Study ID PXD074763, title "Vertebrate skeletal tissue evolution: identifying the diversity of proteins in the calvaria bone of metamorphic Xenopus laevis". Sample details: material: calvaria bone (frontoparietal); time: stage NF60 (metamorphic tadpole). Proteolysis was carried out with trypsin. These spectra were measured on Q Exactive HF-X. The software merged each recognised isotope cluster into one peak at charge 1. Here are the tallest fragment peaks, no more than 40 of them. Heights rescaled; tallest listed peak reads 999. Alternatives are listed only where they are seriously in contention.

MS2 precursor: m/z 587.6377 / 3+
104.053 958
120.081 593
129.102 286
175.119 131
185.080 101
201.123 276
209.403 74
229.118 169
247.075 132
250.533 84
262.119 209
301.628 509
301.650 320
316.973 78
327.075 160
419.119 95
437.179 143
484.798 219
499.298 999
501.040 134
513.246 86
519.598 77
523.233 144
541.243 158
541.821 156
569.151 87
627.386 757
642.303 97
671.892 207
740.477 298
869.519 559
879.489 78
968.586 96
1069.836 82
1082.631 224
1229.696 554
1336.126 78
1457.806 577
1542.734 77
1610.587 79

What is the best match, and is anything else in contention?
DGMDLFNVELKPVQR, high

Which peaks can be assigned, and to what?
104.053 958 imm. M
120.081 593 imm. F
129.102 286 ?
175.119 131 y(1)
185.080 101 ?
201.123 276 internal-DL-CO
209.403 74 ?
229.118 169 internal-DL
247.075 132 internal-MD
250.533 84 ?
262.119 209 internal-FN
301.628 509 ?
301.650 320 ?
316.973 78 ?
327.075 160 ?
419.119 95 b(4)
437.179 143 ?
484.798 219 y(8)^2+
499.298 999 y(4)
501.040 134 ?
513.246 86 ?
519.598 77 ?
523.233 144 ?
541.243 158 ?
541.821 156 y(9)^2+
569.151 87 ?
627.386 757 y(5)
642.303 97 ?
671.892 207 y(11)^2+
740.477 298 y(6)
869.519 559 y(7)
879.489 78 ?
968.586 96 y(8)
1069.836 82 ?
1082.631 224 y(9)
1229.696 554 y(10)
1336.126 78 ?
1457.806 577 y(12)
1542.734 77 ?
1610.587 79 ?

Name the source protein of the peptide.
Pre-B-cell leukemia transcription factor-interacting protein 1 isoform X1 (LOC108700443, A0A8J1LM11), residues 644 to 658 (other genes whose proteins hold it: 2).